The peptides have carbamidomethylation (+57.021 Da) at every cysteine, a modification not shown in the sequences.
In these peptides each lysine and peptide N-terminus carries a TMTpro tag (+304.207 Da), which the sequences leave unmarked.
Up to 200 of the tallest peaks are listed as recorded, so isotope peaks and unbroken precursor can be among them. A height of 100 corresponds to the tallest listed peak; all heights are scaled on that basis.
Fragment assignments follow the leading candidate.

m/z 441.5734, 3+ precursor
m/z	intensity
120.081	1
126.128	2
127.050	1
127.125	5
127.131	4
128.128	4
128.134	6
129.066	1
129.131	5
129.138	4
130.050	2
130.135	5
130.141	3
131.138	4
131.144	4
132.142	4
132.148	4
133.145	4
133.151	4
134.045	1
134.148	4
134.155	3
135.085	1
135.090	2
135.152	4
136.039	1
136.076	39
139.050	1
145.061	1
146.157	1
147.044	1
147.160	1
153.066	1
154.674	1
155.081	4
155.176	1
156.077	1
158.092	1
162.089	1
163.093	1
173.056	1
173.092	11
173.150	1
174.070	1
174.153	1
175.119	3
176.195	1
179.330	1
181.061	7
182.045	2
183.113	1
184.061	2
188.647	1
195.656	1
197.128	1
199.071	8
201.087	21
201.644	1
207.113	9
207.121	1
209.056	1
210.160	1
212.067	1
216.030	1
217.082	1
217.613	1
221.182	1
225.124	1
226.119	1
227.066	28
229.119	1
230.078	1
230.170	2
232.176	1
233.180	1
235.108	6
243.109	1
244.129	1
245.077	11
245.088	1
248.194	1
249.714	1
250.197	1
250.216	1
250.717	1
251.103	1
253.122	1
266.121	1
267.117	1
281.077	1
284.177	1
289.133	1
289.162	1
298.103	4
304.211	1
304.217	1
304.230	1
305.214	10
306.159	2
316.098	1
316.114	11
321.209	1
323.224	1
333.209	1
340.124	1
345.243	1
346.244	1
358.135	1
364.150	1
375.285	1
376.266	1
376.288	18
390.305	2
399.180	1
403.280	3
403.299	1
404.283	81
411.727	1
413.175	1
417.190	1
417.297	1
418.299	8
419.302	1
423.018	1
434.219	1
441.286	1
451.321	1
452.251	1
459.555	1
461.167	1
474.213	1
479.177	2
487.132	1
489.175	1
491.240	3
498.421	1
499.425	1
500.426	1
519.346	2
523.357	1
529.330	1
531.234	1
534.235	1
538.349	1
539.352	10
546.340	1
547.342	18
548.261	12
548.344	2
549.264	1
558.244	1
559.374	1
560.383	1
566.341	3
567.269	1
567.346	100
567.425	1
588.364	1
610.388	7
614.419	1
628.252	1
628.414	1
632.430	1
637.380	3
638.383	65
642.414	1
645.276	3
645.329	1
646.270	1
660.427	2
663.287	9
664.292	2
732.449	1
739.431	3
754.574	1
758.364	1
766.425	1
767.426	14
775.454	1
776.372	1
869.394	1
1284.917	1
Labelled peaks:
175.119 y1 +R
306.159 y2 +M
434.219 y3 +Q
217.613 y3^2+
491.240 y4 +G
548.261 y5 +G
663.287 y6 +D
776.372 y7 +L
418.299 b1 +L
547.342 b2 +E
660.427 b3 +L
775.454 b4 +D
158.092 y1-NH3
289.133 y2-NH3
417.190 y3-NH3
474.213 y4-NH3
531.234 y5-NH3
266.121 y5-NH3^2+
645.276 y6-H2O
758.364 y7-H2O
529.330 b2-H2O
642.414 b3-H2O
390.305 a1
519.346 a2
632.430 a3
305.214 whole tag
126.128 tag reporter
127.125 tag reporter
127.131 tag reporter
128.128 tag reporter
128.134 tag reporter
129.131 tag reporter
129.138 tag reporter
130.135 tag reporter
130.141 tag reporter
131.138 tag reporter
131.144 tag reporter
132.142 tag reporter
132.148 tag reporter
133.145 tag reporter
133.151 tag reporter
134.148 tag reporter
134.155 tag reporter
135.152 tag reporter
419.302 b1 isotope
548.344 b2 isotope
549.264 y5 isotope
664.292 y6 isotope
Proposed peptide: LELDGGQMR (prob. 90%)
Calculated mass: 1321.6985 Da
Mass error: -0.1 ppm
Bonds covered: 8 of 8

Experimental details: Material from Mus musculus was analysed. Proximity biotinylation with an Arl13b-TurboID knock-in mouse was used to map the proteome of primary cilia in brain and compare it with kidney cilia. Streptavidin-enriched biotinylated proteins from TurboID and control tissues were quantified by multiplexed TMTpro proteomics after high-pH fractionation. Streptavidin bead enrichment of biotinylated proteins, on-bead trypsin digestion, TMTpro labelling, pooling, high-pH reversed-phase fractionation (6 or 12 fractions); nanoLC on Accucore C18 with FAIMS on Orbitrap Exploris 480 or Ascend, HCD MS2. The sample: extract: streptavidin-enriched biotinylated proteins; fraction: fraction 4. Enzyme: trypsin. These are HCD spectra.